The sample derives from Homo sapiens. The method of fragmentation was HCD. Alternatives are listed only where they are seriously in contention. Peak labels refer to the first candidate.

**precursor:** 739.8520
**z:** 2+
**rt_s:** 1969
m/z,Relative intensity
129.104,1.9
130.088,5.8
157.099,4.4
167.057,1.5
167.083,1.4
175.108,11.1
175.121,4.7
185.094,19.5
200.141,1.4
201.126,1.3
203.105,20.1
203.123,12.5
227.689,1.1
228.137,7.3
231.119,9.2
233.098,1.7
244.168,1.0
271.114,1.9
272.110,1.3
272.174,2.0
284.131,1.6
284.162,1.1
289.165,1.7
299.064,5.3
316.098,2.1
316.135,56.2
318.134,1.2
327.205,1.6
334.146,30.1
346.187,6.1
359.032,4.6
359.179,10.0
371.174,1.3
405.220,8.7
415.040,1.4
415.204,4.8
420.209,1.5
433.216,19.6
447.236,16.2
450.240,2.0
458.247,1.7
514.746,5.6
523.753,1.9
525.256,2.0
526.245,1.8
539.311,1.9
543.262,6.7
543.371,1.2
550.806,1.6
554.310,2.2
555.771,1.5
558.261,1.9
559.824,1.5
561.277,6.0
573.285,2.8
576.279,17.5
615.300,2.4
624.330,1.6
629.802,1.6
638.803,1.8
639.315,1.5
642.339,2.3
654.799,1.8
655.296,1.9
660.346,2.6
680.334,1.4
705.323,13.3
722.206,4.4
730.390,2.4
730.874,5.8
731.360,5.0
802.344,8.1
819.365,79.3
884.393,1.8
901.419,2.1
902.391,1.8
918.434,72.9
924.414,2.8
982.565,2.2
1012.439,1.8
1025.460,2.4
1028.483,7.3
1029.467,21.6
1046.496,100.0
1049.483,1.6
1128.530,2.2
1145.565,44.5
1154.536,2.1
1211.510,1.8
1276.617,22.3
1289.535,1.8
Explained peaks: y1 +R 175.121, y2 +N 289.165, y3 +G 346.187, y4 +T 447.236, y5 +E 576.279, y6 +E 705.323, y7 +N 819.365, y8 +V 918.434, y9 +Q 1046.496, y9 2+ 523.753, y10 +V 1145.565, y10 2+ 573.285, y11 +M 1276.617, y11 2+ 638.803, b2 +TT 203.105, b3 +M 334.146, b4 +V 433.216, b5 +Q 561.277, b6 +V 660.346, y7-NH3 802.344, y8-NH3 901.419, y9-H2O 1028.483, y9-NH3 1029.467, y9-H2O 2+ 514.746, y10-NH3 1128.530, y11-H2O 2+ 629.802, y12-H2O 2+ 680.334, b2-H2O 185.094, b3-H2O 316.135, b4-H2O 415.204, b5-H2O 543.262, b6-H2O 642.339, a2 175.108, a4 405.220, int. VQ-CO 200.141, int. MV-CO 203.123, int. VQ 228.137, int. MV 231.119, int. TM 233.098, int. VQV 327.205, int. MVQ 359.179, int. MVQV 458.247
Top candidate: TTMVQVNEETGNR (0.99)
Calculated mass: 1477.6831 Da
Precursor error: +4.3 ppm
Backbone bonds with an ion: 11 of 12
Species: Homo sapiens
Measured neutral mass: 1477.689 Da
Order taken from the database: none